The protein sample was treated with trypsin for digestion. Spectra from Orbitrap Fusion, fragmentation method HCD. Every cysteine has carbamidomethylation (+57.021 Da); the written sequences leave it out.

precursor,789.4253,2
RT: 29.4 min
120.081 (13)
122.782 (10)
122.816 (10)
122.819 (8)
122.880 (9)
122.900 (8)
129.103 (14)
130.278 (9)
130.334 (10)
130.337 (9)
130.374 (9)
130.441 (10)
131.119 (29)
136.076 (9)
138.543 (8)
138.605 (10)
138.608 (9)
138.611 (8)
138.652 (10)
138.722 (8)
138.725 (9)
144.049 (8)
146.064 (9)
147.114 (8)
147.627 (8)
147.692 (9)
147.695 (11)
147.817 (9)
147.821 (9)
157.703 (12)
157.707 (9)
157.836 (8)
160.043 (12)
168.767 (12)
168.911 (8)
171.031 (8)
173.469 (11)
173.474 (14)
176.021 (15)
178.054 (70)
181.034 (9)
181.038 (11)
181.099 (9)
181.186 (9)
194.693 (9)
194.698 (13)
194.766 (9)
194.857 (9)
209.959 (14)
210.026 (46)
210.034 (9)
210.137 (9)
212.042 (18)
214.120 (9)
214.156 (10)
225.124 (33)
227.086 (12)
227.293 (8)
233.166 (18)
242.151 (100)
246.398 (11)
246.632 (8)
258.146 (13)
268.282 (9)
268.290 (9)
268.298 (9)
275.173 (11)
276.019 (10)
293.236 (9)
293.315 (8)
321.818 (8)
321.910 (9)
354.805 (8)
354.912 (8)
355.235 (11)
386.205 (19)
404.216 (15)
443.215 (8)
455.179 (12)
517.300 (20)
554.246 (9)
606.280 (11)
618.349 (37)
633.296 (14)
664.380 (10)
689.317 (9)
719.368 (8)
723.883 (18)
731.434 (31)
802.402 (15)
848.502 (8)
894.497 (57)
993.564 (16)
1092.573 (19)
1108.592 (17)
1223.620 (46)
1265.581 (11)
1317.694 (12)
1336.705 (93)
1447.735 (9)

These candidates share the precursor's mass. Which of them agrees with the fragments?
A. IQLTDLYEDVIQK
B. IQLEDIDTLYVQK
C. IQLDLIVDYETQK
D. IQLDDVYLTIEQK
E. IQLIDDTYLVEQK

The answer is IQLDDVYLTIEQK, option D. Number of matched b and y ions: 6 for A, 6 for B, 7 for C, 13 for D and 7 for E.

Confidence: 99%
Peak annotations: 242.151 [b2], 1336.705 [y11], 894.497 [y7], 1223.620 [y10], 618.349 [y5], 225.124 [b2-17], 731.434 [y6], 517.300 [y4], 386.205 [y3-18], 723.883 [y12-18(2+)], 1108.592 [y9], 993.564 [y8], 404.216 [y3], 129.103 [y1-18], 258.146 [y2-17], 275.173 [y2], 355.235 [b3], 214.156 [a2], 1447.735 [y12-17], 136.076 [imm. Y], 443.215 [internal-LDDV], 147.114 [y1]